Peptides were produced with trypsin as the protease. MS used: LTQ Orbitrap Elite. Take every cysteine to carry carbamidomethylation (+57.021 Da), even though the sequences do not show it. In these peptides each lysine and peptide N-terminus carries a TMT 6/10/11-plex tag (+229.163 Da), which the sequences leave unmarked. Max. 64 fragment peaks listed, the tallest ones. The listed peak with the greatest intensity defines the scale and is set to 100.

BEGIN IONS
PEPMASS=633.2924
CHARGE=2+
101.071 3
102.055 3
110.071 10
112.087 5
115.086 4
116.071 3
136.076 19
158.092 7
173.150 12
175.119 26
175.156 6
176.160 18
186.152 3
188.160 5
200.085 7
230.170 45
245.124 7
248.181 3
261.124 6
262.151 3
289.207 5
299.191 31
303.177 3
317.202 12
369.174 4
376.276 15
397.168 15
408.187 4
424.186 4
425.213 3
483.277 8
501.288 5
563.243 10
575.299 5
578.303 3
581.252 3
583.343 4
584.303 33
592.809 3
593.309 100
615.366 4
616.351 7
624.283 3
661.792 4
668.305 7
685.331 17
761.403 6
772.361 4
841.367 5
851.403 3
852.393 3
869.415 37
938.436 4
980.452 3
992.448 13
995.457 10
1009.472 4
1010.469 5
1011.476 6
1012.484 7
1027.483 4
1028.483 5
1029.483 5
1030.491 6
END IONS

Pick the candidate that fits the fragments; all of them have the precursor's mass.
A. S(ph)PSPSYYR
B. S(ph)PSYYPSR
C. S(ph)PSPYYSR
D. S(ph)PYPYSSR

Best fit: C

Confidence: 0.99
Peak identities:
m/z 112.087: imm R-NH3
m/z 136.076: imm Y
m/z 158.092: y_1-NH3+
m/z 175.119: y_1+
m/z 230.170: cleaved tag
m/z 245.124: y_2-NH3+
m/z 262.151: y_2+
m/z 369.174: a_1+
m/z 397.168: b_1+
m/z 408.187: y_3-NH3+
m/z 424.186: internal PYY
m/z 425.213: y_3+
m/z 483.277: b_3-H3PO4+
m/z 563.243: b_3-H2O+
m/z 581.252: b_3+
m/z 584.303: precursor-H3PO4++
m/z 624.283: precursor-H2O++
m/z 668.305: y_5-NH3+
m/z 685.331: y_5+
m/z 772.361: y_6+
m/z 841.367: b_5+
m/z 851.403: y_7-H2O+
m/z 852.393: y_7-NH3+
m/z 869.415: y_7+